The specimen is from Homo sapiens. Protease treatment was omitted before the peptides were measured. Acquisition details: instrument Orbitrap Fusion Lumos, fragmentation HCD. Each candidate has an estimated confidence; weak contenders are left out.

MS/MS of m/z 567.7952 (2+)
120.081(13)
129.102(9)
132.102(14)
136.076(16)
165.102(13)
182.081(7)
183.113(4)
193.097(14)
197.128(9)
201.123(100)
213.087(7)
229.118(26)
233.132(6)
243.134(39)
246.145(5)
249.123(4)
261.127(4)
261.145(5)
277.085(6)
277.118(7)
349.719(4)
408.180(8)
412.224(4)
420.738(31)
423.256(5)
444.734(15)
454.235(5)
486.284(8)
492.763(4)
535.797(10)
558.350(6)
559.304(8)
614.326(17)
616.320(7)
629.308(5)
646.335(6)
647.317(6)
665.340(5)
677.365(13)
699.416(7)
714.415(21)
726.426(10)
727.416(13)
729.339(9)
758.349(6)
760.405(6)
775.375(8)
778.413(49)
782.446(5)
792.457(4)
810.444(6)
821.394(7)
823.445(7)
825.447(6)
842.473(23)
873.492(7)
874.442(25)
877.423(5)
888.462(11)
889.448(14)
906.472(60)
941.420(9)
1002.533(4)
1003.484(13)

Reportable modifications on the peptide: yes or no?
Affirmative: oxidation on M7.

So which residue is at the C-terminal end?
That is leucine or isoleucine (L/I).

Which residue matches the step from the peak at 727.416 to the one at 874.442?
With a residue mass of 147.035, methionine (M) with oxidation matches the gap of 147.026.

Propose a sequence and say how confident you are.
DLQTRIM[Oxidation]EL
Conf.: 99%

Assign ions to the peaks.
132.102 -> y1 | 261.145 -> y2 | 408.180 -> y3 | 677.365 -> y5 | 778.413 -> y6 | 906.472 -> y7 | 229.118 -> b2 | 614.326 -> b5 | 727.416 -> b6 | 874.442 -> b7 | 1003.484 -> b8 | 243.134 -> y2-H2O | 714.415 -> y6-CH4SO | 760.405 -> y6-H2O | 842.473 -> y7-CH4SO | 888.462 -> y7-H2O | 889.448 -> y7-NH3 | 444.734 -> y7-H2O²⁺ | 1002.533 -> y8-NH3 | 810.444 -> b7-CH4SO | 201.123 -> a2 | 699.416 -> a6 | 535.797 -> precursor-CH4SO²⁺ | 233.132 -> internal-IM[Oxidation]-CO | 261.127 -> internal-IM[Oxidation] | 277.085 -> internal-M[Oxidation]E